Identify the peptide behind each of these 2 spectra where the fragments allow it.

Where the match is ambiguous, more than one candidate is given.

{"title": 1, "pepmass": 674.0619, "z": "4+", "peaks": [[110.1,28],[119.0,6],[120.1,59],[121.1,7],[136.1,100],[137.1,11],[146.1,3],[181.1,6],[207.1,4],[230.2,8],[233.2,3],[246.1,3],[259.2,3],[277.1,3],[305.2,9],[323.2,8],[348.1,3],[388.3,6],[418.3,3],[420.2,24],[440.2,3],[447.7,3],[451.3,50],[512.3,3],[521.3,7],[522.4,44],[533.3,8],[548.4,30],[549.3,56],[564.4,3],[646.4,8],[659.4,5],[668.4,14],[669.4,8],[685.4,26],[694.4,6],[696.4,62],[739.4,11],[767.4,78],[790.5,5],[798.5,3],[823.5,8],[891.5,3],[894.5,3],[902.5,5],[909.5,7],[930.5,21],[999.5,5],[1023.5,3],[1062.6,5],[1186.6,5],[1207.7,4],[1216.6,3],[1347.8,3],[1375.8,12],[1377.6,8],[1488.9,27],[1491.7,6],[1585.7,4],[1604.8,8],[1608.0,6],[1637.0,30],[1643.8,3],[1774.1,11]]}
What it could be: no confident match
Measured neutral mass: 2692.218 Da

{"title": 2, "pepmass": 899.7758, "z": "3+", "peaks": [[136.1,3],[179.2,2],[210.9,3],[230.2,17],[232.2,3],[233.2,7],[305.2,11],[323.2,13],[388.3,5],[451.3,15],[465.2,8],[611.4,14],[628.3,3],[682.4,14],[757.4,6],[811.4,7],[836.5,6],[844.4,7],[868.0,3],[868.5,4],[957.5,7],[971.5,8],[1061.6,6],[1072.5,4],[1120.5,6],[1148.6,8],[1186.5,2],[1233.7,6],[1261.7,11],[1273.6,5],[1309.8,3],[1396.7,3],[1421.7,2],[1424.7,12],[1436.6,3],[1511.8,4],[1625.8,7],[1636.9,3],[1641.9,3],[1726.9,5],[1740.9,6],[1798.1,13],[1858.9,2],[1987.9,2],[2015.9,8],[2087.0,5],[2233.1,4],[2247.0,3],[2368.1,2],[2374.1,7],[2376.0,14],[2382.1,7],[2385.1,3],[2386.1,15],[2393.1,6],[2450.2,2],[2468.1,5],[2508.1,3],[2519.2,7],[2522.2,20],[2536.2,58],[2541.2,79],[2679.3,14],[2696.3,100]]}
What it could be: {"(tmtpro)-C(cam)YTPEAC(cam)LQLREDFHAQVR": 0.65}
Measured neutral mass: 2696.306 Da
Peak identities: 136.1 Y immonium, 233.2 b1 2+, 465.2 b1, 611.4 b2-NH3, 628.3 b2, 757.4 y6, 836.5 y13 2+, 971.5 b13 2+, 1148.6 b16 2+, 1186.5 b7, 1261.7 b18 2+, 1511.8 y12, 2233.1 y18

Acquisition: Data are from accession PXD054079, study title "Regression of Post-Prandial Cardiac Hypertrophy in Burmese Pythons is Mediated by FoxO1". Source organism: Python bivittatus. Sample conditions: material: heart ventricle tissue; mixed: pooled feeding timepoints (TMT multiplex). Proteins were subjected to digestion with trypsin. Instrument = Q Exactive HF-X. MS2 resolution: low (0.5 m/z tolerance).